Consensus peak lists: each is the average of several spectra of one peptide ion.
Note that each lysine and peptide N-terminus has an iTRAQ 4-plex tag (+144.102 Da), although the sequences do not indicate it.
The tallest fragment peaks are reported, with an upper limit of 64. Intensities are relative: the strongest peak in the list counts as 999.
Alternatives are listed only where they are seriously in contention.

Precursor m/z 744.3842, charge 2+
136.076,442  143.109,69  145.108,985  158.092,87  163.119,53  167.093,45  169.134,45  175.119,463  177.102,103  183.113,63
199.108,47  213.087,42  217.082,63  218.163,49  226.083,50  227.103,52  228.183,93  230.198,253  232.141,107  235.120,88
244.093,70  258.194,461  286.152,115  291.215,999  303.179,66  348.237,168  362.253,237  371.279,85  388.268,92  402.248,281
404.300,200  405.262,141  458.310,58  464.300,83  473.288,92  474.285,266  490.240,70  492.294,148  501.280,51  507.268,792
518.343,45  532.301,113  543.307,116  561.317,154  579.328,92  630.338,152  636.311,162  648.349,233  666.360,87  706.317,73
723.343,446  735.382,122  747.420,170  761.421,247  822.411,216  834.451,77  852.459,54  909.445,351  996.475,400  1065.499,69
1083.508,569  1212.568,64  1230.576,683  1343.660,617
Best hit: LFSSSVSEGFQR
Certainty: 99%
Mods: only the fixed ones
Molecular formula: C63[13C]3H102N17[15N]O21
Theoretical neutral mass: 1486.7538 Da
Order not fixed by the main ion series: G9-F10
Annotation:
- tag ion, 145.11
- y1-NH3+, 158.09
- y1+, 175.12
- int. SE, 217.08
- a1+, 230.20
- b1+, 258.19
- y2-NH3+, 286.15
- y2+, 303.18
- b2+, 405.26
- a3+, 464.30
- b3-H2O+, 474.29
- y4-NH3+, 490.24
- b3+, 492.29
- y4+, 507.27
- b4-H2O+, 561.32
- b4+, 579.33
- y5+, 636.31
- b5-H2O+, 648.35
- b5+, 666.36
- y6-NH3+, 706.32
- y6+, 723.34
- precursor-H2O++, 735.38
- b6-H2O+, 747.42
- y7+, 822.41
- b7-H2O+, 834.45
- b7+, 852.46
- y8+, 909.45
- y9+, 996.48
- y10-H2O+, 1065.50
- y10+, 1083.51
- y11-H2O+, 1212.57
- y11+, 1230.58

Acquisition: Sampled organism(s): Plasmodium falciparum. Fragmentation type: HCD.